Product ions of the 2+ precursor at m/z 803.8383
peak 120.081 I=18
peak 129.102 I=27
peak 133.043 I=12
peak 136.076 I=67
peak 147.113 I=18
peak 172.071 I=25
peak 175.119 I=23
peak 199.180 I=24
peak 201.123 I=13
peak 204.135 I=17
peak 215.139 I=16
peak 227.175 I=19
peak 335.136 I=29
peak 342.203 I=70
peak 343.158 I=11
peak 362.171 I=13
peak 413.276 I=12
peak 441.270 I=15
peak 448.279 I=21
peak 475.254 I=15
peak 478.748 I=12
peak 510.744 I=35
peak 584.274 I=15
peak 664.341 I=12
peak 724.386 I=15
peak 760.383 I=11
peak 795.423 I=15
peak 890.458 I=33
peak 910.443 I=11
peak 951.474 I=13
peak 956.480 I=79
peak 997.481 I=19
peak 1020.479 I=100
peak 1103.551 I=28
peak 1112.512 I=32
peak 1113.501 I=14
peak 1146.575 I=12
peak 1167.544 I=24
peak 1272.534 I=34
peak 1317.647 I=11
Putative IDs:
1. NGYC[+57.0215]DSDAFETSLK - 99%
Modified residues: carbamidomethylation on C4; Chemical formula: C67H99N17O27S; Bond coverage: 9 of 13; Protein: High frequency lysogenization protein HflD homolog (hflD, Q9KSX9); Protein positions: 28-41; Measured neutral mass: 1605.662 Da
Fragment assignments:
peak 120.081 I=18 <immonium F>
peak 129.102 I=27 <y1-H2O>
peak 133.043 I=12 <immonium C(cam)>
peak 136.076 I=67 <immonium Y>
peak 147.113 I=18 <y1>
peak 172.071 I=25 <b2>
peak 175.119 I=23 <unknown>
peak 199.180 I=24 <unknown>
peak 201.123 I=13 <unknown>
peak 204.135 I=17 <unknown>
peak 215.139 I=16 <unknown>
peak 227.175 I=19 <unknown>
peak 335.136 I=29 <b3>
peak 342.203 I=70 <unknown>
peak 343.158 I=11 <unknown>
peak 362.171 I=13 <unknown>
peak 413.276 I=12 <unknown>
peak 441.270 I=15 <unknown>
peak 448.279 I=21 <y4>
peak 475.254 I=15 <unknown>
peak 478.748 I=12 <unknown>
peak 510.744 I=35 <unknown>
peak 584.274 I=15 <unknown>
peak 664.341 I=12 <unknown>
peak 724.386 I=15 <y6>
peak 760.383 I=11 <unknown>
peak 795.423 I=15 <y7>
peak 890.458 I=33 <unknown>
peak 910.443 I=11 <y8>
peak 951.474 I=13 <unknown>
peak 956.480 I=79 <unknown>
peak 997.481 I=19 <y9>
peak 1020.479 I=100 <unknown>
peak 1103.551 I=28 <unknown>
peak 1112.512 I=32 <y10>
peak 1113.501 I=14 <unknown>
peak 1146.575 I=12 <unknown>
peak 1167.544 I=24 <unknown>
peak 1272.534 I=34 <y11>
peak 1317.647 I=11 <unknown>
Further peaks fit a co-eluting peptide: IIDVFPGSDKDM[+15.9949]VR, 2+, precursor 804.41. Ions: y1 175.119, b2 227.175, b3 342.203, b4 441.270, y5 664.341, y9 1020.479, y10 1167.544

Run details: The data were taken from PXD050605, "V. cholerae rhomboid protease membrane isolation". The sample material stems from Vibrio cholerae O1 biovar El Tor str. N16961. Experimental condition: strain: N16961; material: membrane fraction; fraction: gel band 10. Digestion enzyme: trypsin. Data acquired on Orbitrap Fusion Lumos.